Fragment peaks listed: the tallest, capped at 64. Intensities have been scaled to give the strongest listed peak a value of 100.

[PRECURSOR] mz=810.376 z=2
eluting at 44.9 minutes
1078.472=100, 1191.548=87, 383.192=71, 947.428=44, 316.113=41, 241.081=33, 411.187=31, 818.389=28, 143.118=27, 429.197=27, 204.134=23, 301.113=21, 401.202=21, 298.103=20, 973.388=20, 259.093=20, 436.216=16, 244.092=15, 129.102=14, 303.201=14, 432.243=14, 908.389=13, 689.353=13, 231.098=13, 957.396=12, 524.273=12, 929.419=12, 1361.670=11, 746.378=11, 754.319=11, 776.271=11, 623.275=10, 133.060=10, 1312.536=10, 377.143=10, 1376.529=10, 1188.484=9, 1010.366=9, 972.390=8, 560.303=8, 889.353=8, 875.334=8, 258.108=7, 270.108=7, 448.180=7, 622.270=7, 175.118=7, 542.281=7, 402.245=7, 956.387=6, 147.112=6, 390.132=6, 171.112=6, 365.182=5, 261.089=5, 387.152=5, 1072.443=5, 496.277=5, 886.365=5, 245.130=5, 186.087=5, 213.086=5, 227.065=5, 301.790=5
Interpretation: EEGIIMEEEQEVGK [99%]
Chemical formula: C67H110N16O28S
Bond coverage: 12 of 13
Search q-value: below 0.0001
Protein: Isoleucine--tRNA ligase, cytoplasmic (SMACR_07812, A0A8S8ZH26)
Residues: 1056-1069
Neutral mass: 1618.737 Da
Stretches of unproven order: none
Ion assignments: y1 147.112 | y2 204.134 | y3 303.201 | y4 432.243 | y5 560.303 | y6 689.353 | y7 818.389 | y8 947.428 | y9 1078.472 | y10 1191.548 | y12 1361.670 | b2 259.093 | b3 316.113 | b4 429.197 | b5 542.281 | y1-H2O 129.102 | y8-H2O 929.419 | b2-H2O 241.081 | b3-H2O 298.103 | b4-H2O 411.187 | b5-H2O 524.273 | a2 231.098 | a4 401.202 | int. GI-CO 143.118 | int. GI 171.112 | int. IM 245.130 | int. EQ 258.108 | int. ME 261.089 | int. EEQ 387.152 | int. MEE 390.132

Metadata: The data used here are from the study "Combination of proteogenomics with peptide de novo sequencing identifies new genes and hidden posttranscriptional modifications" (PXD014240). The origin of the sample is Sordaria macrospora. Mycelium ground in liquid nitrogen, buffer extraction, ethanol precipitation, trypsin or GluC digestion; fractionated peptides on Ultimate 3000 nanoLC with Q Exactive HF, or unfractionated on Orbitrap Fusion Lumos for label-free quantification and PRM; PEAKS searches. Experimental condition: strain: R19027 (wild type); genotype: wild type; genome: PRJNA391581; material: mycelium; time: 7 days; medium: BMM liquid medium; method: trypsin digestion, pH 8. For digestion, trypsin was used.